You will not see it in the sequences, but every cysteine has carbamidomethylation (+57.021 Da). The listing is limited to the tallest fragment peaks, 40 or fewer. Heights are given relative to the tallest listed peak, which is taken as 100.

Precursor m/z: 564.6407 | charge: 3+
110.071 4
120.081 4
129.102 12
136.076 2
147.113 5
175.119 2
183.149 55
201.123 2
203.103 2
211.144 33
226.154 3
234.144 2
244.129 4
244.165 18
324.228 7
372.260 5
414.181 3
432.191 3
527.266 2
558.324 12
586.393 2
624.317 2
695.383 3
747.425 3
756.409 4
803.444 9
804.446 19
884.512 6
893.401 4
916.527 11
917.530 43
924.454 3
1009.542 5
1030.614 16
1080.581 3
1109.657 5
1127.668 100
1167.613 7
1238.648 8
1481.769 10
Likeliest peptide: PISGVASASNLHPQVSK [99%]
Modified residues: none | Molecular formula: C73H122N22O24 | Calculated monoisotopic mass: 1690.9002 Da | Precursor mass error: +0.0 ppm | Intensity explained: 37% | Bond coverage: 9 of 16 | Order not fixed by the main ion series: P1-I2, S3-V5, S9-L11, P13-V15
Fragment assignments:
- imm(H), 110.07
- y1-H2O+, 129.10
- y1+, 147.11
- a2+, 183.15
- b2+, 211.14
- y2+, 234.14
- int. SGV, 244.13
- y5+, 558.32
- y6+, 695.38
- y9+, 1009.54
- y10+, 1080.58
- y11+, 1167.61
- y12+, 1238.65
- y15+, 1481.77

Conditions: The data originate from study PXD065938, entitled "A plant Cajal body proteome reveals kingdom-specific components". The sample under study is from Nicotiana benthamiana. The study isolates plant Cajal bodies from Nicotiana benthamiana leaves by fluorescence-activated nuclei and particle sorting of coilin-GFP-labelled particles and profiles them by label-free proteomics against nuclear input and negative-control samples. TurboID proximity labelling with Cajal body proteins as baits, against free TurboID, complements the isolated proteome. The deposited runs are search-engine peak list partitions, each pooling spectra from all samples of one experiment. Protease used: trypsin. Note that fragments of known charge are reported as if singly charged.